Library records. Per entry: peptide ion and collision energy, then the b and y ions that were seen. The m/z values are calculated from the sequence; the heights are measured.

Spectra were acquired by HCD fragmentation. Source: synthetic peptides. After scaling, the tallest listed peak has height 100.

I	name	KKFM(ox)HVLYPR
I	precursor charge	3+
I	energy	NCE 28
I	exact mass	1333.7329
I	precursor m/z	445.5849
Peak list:
pk 129.1022 35 "b2^2"
pk 175.1190 5 "y1"
pk 257.1972 3 "b2"
pk 272.1717 10 "y2"
pk 324.1974 5 "y5^2"
pk 344.6836 13 "b5^2"
pk 392.7269 10 "y6^2"
pk 394.2178 39 "b6^2"
pk 435.2350 40 "y3"
pk 450.7598 10 "b7^2"
pk 466.2446 4 "y7^2"
pk 532.2915 2 "b8^2"
pk 539.7787 22 "y8^2"
pk 548.3191 100 "y4"
pk 603.8262 45 "y9^2"
pk 647.3875 18 "y5"
pk 688.3599 8 "b5"
pk 784.4464 5 "y6"

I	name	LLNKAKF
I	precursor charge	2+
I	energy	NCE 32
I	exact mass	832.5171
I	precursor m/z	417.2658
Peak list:
pk 166.0863 53 "y1"
pk 227.1754 27 "b2"
pk 294.1812 36 "y2"
pk 304.1818 5 "y5^2"
pk 341.2183 7 "b3"
pk 360.7238 15 "y6^2"
pk 365.2183 30 "y3"
pk 493.3133 25 "y4"
pk 540.3504 15 "b5"
pk 607.3562 100 "y5"
pk 720.4403 58 "y6"

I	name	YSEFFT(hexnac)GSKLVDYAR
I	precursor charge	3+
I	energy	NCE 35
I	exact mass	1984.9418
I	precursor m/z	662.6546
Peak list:
pk 175.1190 75 "y1"
pk 246.1561 5 "y2"
pk 251.1026 31 "b2"
pk 380.1452 34 "b3"
pk 409.2194 100 "y3"
pk 504.7773 5 "y9^2"
pk 524.2463 38 "y4"
pk 527.2136 16 "b4"
pk 623.3148 38 "y5"
pk 736.3988 48 "y6"
pk 864.4938 30 "y7"
pk 951.5258 21 "y8"
pk 1008.5472 89 "y9"

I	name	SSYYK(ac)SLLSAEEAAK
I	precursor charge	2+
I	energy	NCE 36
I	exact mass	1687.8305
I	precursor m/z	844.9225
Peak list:
pk 147.1128 21 "y1"
pk 175.0713 6 "b2"
pk 218.1499 28 "y2"
pk 289.1870 44 "y3"
pk 338.1347 35 "b3"
pk 418.2296 45 "y4"
pk 501.1980 9 "b4"
pk 547.2722 33 "y5"
pk 618.3093 31 "y6"
pk 671.3035 2 "b5"
pk 705.3414 83 "y7"
pk 801.4065 8 "y14^2"
pk 818.4254 60 "y8"
pk 931.5095 36 "y9"
pk 1018.5415 100 "y10"
pk 1188.6471 34 "y11"
pk 1351.7103 10 "y12"

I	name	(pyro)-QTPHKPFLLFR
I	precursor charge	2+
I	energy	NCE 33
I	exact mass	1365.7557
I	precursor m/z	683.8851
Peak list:
pk 175.1190 8 "y1"
pk 310.1397 3 "b3"
pk 322.1874 3 "y2"
pk 435.2714 3 "y3"
pk 447.1987 19 "b4"
pk 460.7895 1 "y7^2"
pk 529.3189 2 "y8^2"
pk 548.3555 2 "y4"
pk 575.2936 28 "b5"
pk 577.8453 8 "y9^2"
pk 695.4239 3 "y5"
pk 792.4767 100 "y6"
pk 920.5717 17 "y7"
pk 1057.6305 4 "y8"

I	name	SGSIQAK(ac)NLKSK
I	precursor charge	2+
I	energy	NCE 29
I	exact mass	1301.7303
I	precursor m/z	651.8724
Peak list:
pk 145.0608 8 "b2"
pk 147.1128 18 "y1"
pk 232.0928 44 "b3"
pk 234.1448 49 "y2"
pk 345.1768 19 "b4"
pk 362.2398 23 "y3"
pk 473.2354 13 "b5"
pk 475.3239 11 "y4"
pk 479.7876 23 "y8^2"
pk 536.3297 38 "y9^2"
pk 544.2725 9 "b6"
pk 579.8457 41 "y10^2"
pk 589.3668 24 "y5"
pk 608.3564 15 "y11^2"
pk 714.3781 8 "b7"
pk 759.4723 49 "y6"
pk 828.4210 5 "b8"
pk 830.5094 100 "y7"
pk 958.5680 87 "y8"
pk 1069.6000 4 "b10"
pk 1071.6521 9 "y9"
pk 1156.6321 9 "b11"
pk 1158.6841 2 "y10"

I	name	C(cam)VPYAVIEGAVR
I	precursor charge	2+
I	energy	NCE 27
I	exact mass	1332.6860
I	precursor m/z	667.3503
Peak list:
pk 175.1190 2 "y1"
pk 260.1064 38 "b2"
pk 357.1591 1 "b3"
pk 402.2459 7 "y4"
pk 531.2885 9 "y5"
pk 537.8007 95 "y10^2"
pk 591.2595 3 "b5"
pk 644.3726 18 "y6"
pk 690.3279 1 "b6"
pk 743.4410 14 "y7"
pk 814.4781 20 "y8"
pk 977.5414 7 "y9"
pk 1074.5942 100 "y10"